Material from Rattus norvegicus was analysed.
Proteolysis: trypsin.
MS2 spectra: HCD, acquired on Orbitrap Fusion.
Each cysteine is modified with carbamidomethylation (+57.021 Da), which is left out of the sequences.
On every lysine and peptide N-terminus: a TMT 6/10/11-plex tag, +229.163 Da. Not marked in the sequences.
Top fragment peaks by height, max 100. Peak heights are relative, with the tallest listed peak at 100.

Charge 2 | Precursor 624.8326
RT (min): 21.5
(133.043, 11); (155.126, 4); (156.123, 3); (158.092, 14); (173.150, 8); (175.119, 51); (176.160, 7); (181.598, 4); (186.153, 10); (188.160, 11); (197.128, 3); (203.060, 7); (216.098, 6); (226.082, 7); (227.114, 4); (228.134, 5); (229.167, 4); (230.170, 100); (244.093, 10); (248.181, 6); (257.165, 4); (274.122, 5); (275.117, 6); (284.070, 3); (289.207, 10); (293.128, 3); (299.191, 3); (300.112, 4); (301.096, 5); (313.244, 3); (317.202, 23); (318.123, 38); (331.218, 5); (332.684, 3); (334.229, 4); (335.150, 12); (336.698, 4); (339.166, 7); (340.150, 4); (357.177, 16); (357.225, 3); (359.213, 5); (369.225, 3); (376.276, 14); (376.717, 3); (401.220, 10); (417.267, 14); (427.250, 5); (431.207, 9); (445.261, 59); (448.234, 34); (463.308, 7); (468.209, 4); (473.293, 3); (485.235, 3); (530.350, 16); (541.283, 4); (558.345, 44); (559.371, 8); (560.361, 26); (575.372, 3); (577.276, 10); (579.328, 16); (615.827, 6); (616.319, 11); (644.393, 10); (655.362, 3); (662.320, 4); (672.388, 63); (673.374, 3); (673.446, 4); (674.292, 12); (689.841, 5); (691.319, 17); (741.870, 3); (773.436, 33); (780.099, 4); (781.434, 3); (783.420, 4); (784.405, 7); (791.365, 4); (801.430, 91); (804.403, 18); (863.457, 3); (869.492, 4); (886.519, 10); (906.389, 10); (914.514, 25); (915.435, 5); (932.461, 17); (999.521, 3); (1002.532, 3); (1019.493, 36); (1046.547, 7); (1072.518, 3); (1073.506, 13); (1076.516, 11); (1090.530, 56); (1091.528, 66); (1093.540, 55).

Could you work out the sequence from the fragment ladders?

From precursor m/z 624.8326 and charge 2+, the neutral mass comes to 1247.651 Da.

Take water plus a proton (19.018) as the start and read the y series from the C-terminus:
y1 175.119: +156.101 = R
y2 335.150: +160.031 = C(+57.02)
y3 448.234: +113.084 = L/I
y4 577.276: +129.042 = E
y5 691.319: +114.043 = N
y6 804.403: +113.084 = L/I
y7 932.461: +128.058 = Q
Interval from the last y ion to the full peptide (MH+): 316.20 = S with the terminal +229.16

Starting from a proton (1.007), the b series reads from the N-terminus:
b1 317.202: +316.195 = S with the terminal +229.16
b2 445.261: +128.059 = Q
b3 558.345: +113.084 = L/I
b4 672.388: +114.043 = N
b5 801.430: +129.042 = E
b6 914.514: +113.084 = L/I
From the last b ion to the whole peptide (MH+ - H2O): 316.13 = perhaps C(+57.02) + R (order unknown)

We match the spectrum to SQLNELCR, calculated mass 1247.650 Da. The masses do not tell L from I, so that choice is not read from the ladders.

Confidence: 99%
Identified fragments: intact tag at 230.17 | b5 at 801.43 | b4 at 672.39 | b2 at 445.26 | y1 at 175.12 | b3 at 558.35 | y2-NH3 at 318.12 | y3 at 448.23 | a5 at 773.44 | b6 at 914.51 | b1 at 317.20 | y6 at 804.40 | y7 at 932.46 | y5 at 691.32 | a3 at 530.35 | int. LNE at 357.18 | a2 at 417.27 | y1-NH3 at 158.09 | y5-NH3 at 674.29 | y2 at 335.15 | p-NH3++ at 616.32 | imm(C(cam)) at 133.04 | a1 at 289.21 | a4 at 644.39 | a6 at 886.52 | int. NE at 244.09 | y4 at 577.28 | y3-NH3 at 431.21 | int. NE-H2O at 226.08 | int. LNE-H2O at 339.17 | b5-NH3 at 784.41 | p-H2O++ at 615.83 | int. NE-CO at 216.10 | b2-H2O at 427.25 | y7-NH3 at 915.44 | int. LN at 228.13 | int. LC at 274.12 | b5-H2O at 783.42 | b4-NH3 at 655.36 | int. QLNE at 485.24